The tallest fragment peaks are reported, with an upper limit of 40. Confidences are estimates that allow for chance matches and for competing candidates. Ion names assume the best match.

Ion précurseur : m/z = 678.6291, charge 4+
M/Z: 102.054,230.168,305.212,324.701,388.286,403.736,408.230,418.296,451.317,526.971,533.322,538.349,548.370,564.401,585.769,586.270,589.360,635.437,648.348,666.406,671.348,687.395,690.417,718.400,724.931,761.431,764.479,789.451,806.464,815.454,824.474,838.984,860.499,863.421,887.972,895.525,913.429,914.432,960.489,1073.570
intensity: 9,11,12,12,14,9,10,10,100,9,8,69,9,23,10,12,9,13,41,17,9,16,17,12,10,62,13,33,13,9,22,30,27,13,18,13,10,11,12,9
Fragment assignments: 102.054: immonium E | 305.212: tag ion | 324.701: y3-H2O++ | 403.736: y5-H2O++ | 418.296: b1+ | 451.317: y1+ | 533.322: b2+ | 538.349: y2+ | 648.348: b3+ | 666.406: y3+ | 690.417: b7++ | 724.931: b8-H3PO4++ | 761.431: b4+ | 789.451: b9-H3PO4++ | 806.464: y5-H2O+ | 824.474: y5+ | 838.984: b10-H3PO4++ | 860.499: b5+ | 887.972: b10++ | 895.525: b11-H3PO4++
Leading candidate: (+304.21)-LDDLVSK(+304.21)S(+79.97)EVLGTQSK(+304.21)
Estimated confidence: 85%
Also possible: (+304.21)-LDDLVS(+79.97)K(+304.21)SEVLGTQSK(+304.21) (10%)
Elemental formula: C97[13C]21H203N22[15N]6O40P
Monoisotopic mass: 2710.4976 Da
Mass error: -3.8 ppm
Intensity explained: 69%
Neutral mass: 2710.487 Da
Stretches of unproven order: S6-K7, S8-V10, G12-T13

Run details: Proteolysis: trypsin. Peptides were fragmented with HCD.